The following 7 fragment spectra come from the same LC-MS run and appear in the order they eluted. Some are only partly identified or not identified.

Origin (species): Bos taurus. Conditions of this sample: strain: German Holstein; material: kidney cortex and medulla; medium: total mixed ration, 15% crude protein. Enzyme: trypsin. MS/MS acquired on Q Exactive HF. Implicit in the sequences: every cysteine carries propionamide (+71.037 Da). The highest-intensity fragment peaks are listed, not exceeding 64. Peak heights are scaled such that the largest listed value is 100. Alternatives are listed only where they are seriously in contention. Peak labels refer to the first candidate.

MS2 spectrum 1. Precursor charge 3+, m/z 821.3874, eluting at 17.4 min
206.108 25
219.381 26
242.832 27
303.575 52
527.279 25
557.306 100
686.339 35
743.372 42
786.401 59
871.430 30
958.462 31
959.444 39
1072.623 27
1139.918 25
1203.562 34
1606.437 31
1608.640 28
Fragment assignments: b5-H2O (527.279) | y5 (557.306) | y7 (743.372) | b8 (786.401) | y8 (871.430) | y9 (958.462) | y12 (1203.562)
Best match: KLSESPGSPNSSSSGTSQGEPSPTR via the M+1 peak
Estimated confidence: high
Other contenders: n/a
Formula: C98H161N31O43; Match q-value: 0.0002; Order not shown by the fragments: K1-S8, P9-S13, S14-T16, G19-E20, P21-R25

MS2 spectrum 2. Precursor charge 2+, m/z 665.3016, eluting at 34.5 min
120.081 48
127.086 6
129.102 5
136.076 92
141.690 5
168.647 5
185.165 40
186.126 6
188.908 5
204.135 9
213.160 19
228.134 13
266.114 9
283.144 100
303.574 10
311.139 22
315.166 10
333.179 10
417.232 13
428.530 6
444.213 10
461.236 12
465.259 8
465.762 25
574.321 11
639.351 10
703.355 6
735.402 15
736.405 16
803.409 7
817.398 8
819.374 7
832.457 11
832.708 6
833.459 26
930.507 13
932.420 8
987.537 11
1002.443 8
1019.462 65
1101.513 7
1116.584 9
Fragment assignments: Imm-F (120.081) | y1-H2O (129.102) | Imm-Y (136.076) | y2 (204.135) | a2 (283.144) | b2 (311.139) | y3-H2O (315.166) | y3 (333.179) | y4-NH3 (444.213) | y4 (461.236) | y5 (574.321) | y6 (703.355) | y7 (817.398) | y8 (932.420) | y9-NH3 (1002.443) | y9 (1019.462)
Best match: YFSDNQ[+0.9840]LQEGK
Estimated confidence: moderate
Other contenders: YFSDN[+0.9840]QLQEGK - very low

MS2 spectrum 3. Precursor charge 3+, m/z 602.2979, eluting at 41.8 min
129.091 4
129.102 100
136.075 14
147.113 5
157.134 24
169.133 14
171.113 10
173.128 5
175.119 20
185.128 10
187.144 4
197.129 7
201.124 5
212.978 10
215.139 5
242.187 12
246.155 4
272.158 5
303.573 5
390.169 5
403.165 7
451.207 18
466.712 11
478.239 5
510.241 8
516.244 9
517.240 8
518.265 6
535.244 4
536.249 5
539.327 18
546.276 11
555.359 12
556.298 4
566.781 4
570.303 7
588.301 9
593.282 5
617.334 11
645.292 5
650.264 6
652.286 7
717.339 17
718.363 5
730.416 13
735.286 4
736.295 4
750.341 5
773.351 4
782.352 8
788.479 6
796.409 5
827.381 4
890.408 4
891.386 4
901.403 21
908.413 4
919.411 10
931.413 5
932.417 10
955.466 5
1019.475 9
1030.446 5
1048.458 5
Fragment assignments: y1 (175.119) | b2 (242.187) | y2 (246.155) | y4 (546.276) | y6 (717.339) | y13-H2O²⁺ (773.351) | y13²⁺ (782.352) | y7 (919.411) | y8-H2O (1030.446) | y8 (1048.458)
Best match: LKPGTM[+15.9949]IEW[+15.9949]GNNWAR
Estimated confidence: moderate
Other contenders: LKP[+15.9949]GTMIEW[+15.9949]GNNWAR - very low

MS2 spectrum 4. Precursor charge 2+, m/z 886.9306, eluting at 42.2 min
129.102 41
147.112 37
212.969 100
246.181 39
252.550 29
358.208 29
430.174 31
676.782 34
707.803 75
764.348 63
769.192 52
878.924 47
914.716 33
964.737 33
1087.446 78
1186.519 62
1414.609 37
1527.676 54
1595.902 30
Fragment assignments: y1-H2O (129.102) | y1 (147.112) | y2 (246.181) | b3 (430.174) | b11²⁺ (707.803) | b12²⁺ (764.348) | b8 (1087.446) | b9 (1186.519) | b11 (1414.609) | b12 (1527.676)
Best match: [+27.9949]-CNIRNEEEVNNLVK
Estimated confidence: low
Other contenders: n/a

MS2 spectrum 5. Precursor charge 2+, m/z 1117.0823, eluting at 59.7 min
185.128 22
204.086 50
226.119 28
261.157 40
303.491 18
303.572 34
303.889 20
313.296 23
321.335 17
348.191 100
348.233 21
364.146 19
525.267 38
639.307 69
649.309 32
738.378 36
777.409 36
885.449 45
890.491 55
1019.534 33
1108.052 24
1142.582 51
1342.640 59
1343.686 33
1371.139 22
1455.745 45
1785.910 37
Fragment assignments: b2 (185.128) | y2 (261.157) | b3 (348.191) | y4 (525.267) | y5 (639.307) | b6 (649.309) | y6 (738.378) | b7 (777.409) | y7 (885.449) | b8 (890.491) | b9 (1019.534) | parent-NH3²⁺ (1108.052) | y10 (1142.582) | y12 (1342.640) | y13 (1455.745) | y16 (1785.910)
Best match: ALYVSDKLEAGTVFVNTYNK via the M+1 peak
Estimated confidence: very high
Other contenders: n/a
Formula: C102H158N24O32; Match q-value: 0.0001; Order not shown by the fragments: A1-L2, S5-D6, G11-V13, T17-Y18, N19-K20

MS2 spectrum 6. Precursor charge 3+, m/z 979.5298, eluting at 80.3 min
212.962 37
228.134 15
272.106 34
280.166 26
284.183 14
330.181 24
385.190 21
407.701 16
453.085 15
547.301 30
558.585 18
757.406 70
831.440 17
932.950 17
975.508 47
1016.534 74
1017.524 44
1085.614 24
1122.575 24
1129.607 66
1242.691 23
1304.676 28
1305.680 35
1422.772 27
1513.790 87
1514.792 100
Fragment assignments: internal-PC (272.106) | internal-PCI (385.190) | y5 (547.301) | y14²⁺ (757.406) | y8 (831.440) | b9 (975.508) | y10 (1016.534) | b10 (1122.575) | y11 (1129.607) | y12 (1242.691) | b12-H2O (1304.676) | b12-NH3 (1305.680) | y14 (1513.790) | y14 13C (1514.792)
Best match: GLYGIKEDVFLSVPCILGQNGISDVVK via the M+2 peak
Estimated confidence: high
Other contenders: n/a
Formula: C133H216N32O40S; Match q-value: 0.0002; Order not shown by the fragments: G1-V9, L11-V13, P14-C15, G18-Q19, N20-I22, S23-K27

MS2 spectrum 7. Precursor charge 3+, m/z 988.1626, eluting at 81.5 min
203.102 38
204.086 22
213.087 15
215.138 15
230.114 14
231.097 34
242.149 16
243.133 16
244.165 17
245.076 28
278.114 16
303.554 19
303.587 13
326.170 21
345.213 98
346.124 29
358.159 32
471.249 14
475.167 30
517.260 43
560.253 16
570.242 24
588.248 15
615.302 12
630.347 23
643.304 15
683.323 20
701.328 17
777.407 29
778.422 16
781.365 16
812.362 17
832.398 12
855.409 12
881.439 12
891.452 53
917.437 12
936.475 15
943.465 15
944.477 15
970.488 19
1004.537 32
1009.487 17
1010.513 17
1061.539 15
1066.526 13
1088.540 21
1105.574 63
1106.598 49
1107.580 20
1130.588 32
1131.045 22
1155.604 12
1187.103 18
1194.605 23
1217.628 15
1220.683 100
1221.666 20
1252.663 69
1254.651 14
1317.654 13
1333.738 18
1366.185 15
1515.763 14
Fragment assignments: a2 (203.102) | b2-H2O (213.087) | internal-IT (215.138) | internal-TQ (230.114) | b2 (231.097) | internal-EL (243.133) | internal-ED (245.076) | y3 (345.213) | b3 (346.124) | internal-DEL (358.159) | b4 (475.167) | y5 (517.260) | a5 (560.253) | b5-H2O (570.242) | b5 (588.248) | y6 (630.347) | b6-H2O (683.323) | b6 (701.328) | y7 (777.407) | b13²⁺ (781.365) | b7-H2O (812.362) | y8 (891.452) | b8 (943.465) | b8 13C (944.477) | y9 (1004.537) | y17²⁺ (1009.487) | y10 (1105.574) | y19²⁺ (1130.588) | y20²⁺ (1187.103) | y11 (1252.663)
Best match: TEDELLEITQKM[+15.9949]NFFTLNFLGDPTK via the M+2 peak
Estimated confidence: very high
Other contenders: n/a
Formula: C133H206N30O44S; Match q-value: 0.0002; Order not shown by the fragments: T1-E2, E7-I8, T9-N13, G21-D22, P23-K25